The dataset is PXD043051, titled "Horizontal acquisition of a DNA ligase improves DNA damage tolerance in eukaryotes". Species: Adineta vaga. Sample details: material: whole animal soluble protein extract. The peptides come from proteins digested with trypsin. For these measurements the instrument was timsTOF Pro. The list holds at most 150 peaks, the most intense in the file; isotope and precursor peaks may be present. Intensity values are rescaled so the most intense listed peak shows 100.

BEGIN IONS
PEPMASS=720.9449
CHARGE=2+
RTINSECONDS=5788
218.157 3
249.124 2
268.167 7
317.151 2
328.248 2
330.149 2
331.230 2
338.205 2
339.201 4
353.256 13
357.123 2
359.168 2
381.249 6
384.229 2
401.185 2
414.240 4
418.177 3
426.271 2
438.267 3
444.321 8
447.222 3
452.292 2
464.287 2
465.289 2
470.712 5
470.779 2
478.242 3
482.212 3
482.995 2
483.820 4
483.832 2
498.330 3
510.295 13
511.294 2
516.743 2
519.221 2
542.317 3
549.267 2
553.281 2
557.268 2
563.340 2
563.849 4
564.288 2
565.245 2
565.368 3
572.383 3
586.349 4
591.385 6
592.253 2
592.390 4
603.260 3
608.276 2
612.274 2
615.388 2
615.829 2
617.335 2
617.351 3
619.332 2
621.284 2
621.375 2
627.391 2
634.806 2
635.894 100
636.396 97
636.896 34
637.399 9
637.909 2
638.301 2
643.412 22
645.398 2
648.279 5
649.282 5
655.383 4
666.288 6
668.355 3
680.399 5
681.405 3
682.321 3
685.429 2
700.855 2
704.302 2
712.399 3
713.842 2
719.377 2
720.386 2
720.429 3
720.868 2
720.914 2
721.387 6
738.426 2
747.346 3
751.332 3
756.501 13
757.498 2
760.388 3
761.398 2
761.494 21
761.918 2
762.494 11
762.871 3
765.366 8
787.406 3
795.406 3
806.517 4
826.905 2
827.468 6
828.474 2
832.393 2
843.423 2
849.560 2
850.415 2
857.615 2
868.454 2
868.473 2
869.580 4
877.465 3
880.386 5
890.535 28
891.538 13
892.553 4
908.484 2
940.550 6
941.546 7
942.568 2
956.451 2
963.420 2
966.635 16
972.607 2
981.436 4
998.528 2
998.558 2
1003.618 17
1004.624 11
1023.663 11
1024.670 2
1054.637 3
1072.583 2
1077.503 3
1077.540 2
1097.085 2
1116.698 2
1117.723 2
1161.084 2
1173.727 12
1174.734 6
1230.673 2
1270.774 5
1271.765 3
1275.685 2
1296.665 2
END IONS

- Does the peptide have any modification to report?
  No.

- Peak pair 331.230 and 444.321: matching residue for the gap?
  The residue mass of leucine or isoleucine (L/I) is 113.084, which matches the gap of 113.091.

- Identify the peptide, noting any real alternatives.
  AVPGLLEGLFLLAK
Assignment confidence: 0.99
Could also be: n/a

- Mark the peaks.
  268.167 b3
331.230 y3
381.249 y7(2+)
438.267 b5
444.321 y4
447.222 internal EGLF
510.295 internal PGLLE
511.294 internal PGLLE 13C
591.385 y5
592.390 y5 13C
627.391 y12-NH3(2+)
635.894 y12(2+)
636.396 y12(2+) 13C
636.896 y12(2+) 13C2
637.399 y12(2+) 13C3
680.399 b7
681.405 b7 13C
685.429 y13(2+)
761.494 y7
762.494 y7 13C
890.535 y8
891.538 y8 13C
1003.618 y9
1004.624 y9 13C
1116.698 y10
1173.727 y11
1174.734 y11 13C
1270.774 y12

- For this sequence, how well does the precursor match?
  The calculated m/z equals 720.9449; accordingly, the error equals 0.0 ppm.

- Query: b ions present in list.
  b3, b5 and b7.

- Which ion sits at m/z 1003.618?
  The ion observed at m/z 1003.618 is y9. It represents the last 9 residues (LEGLFLLAK), charge 1+.